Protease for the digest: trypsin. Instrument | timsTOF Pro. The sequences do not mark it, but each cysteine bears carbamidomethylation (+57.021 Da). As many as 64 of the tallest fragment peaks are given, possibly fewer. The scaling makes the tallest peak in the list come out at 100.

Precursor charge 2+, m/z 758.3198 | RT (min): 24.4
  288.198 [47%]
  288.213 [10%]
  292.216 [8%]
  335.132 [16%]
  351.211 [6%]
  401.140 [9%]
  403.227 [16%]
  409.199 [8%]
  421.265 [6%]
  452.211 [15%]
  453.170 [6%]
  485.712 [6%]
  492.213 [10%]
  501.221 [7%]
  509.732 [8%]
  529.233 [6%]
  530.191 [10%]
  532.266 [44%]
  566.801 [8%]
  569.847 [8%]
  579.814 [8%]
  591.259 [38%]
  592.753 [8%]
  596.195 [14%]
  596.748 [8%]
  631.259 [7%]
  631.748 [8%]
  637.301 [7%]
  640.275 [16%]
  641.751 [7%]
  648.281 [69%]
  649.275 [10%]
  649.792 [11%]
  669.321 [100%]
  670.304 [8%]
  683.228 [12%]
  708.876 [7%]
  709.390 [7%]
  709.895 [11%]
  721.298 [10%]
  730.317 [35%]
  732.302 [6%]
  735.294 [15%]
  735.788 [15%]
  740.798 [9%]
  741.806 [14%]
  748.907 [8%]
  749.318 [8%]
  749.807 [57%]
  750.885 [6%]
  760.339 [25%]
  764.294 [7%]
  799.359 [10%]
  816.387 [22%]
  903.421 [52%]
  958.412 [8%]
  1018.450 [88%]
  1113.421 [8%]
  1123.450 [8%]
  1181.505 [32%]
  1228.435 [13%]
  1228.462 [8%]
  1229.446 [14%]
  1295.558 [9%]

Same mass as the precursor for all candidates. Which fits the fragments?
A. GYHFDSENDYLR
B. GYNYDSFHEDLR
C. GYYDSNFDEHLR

Best fit: B

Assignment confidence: 99%
Assignments:
- 288.20: y2
- 403.23: y3
- 532.27: y4
- 669.32: y5
- 816.39: y6
- 903.42: y7
- 452.21: y7++
- 1018.45: y8
- 509.73: y8++
- 1181.51: y9
- 591.26: y9++
- 1295.56: y10
- 648.28: y10++
- 335.13: b3
- 1113.42: b9
- 1228.46: b10
- 799.36: y6-NH3
- 501.22: y8-NH3++
- 721.30: y11-NH3++
- 596.20: b5-NH3
- 683.23: b6-NH3
- 749.32: p-H2O++
- 749.81: p-NH3++